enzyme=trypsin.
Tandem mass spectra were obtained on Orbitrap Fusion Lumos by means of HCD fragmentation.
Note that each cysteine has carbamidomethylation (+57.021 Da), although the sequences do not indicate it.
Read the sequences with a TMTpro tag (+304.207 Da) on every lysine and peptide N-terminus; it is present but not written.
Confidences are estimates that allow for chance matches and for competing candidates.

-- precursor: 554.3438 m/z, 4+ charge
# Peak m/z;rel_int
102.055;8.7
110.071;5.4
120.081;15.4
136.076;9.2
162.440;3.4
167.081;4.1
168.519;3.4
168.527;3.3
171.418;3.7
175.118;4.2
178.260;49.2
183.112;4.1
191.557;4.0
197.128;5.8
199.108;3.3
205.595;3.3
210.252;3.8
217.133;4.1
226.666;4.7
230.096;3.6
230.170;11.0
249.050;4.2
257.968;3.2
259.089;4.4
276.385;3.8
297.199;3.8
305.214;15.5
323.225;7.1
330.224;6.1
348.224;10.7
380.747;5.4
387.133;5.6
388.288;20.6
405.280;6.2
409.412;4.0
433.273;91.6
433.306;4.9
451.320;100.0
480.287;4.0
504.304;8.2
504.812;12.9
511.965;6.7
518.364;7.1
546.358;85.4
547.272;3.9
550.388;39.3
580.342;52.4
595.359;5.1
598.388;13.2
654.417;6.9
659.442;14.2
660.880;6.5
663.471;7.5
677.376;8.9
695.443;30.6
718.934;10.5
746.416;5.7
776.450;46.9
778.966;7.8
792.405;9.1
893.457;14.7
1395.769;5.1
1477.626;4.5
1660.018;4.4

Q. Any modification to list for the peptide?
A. None.

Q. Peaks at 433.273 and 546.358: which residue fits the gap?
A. The interval measures 113.085 and matches leucine or isoleucine (L/I), residue mass 113.084.

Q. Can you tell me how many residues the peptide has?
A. It contains 11 residues.

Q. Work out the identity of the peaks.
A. 451.320: y1 +K, 550.388: y2 +V, 663.471: y3 +L, 433.273: b1 +Q, 546.358: b2 +I, 659.442: b3 +I, 654.417: b6²⁺ +TDK, 718.934: b7²⁺ +E, 776.450: b8²⁺ +D, 433.306: y1-H2O, 380.747: y4-H2O²⁺, 405.280: a1, 518.364: a2, 677.376: int DKE, 792.405: int DKED, 102.055: imm(E), 305.214: tag ion

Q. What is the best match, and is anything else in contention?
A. QIITDKEDLVK
Reliability: 0.99

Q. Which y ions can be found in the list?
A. y1, y2 and y3.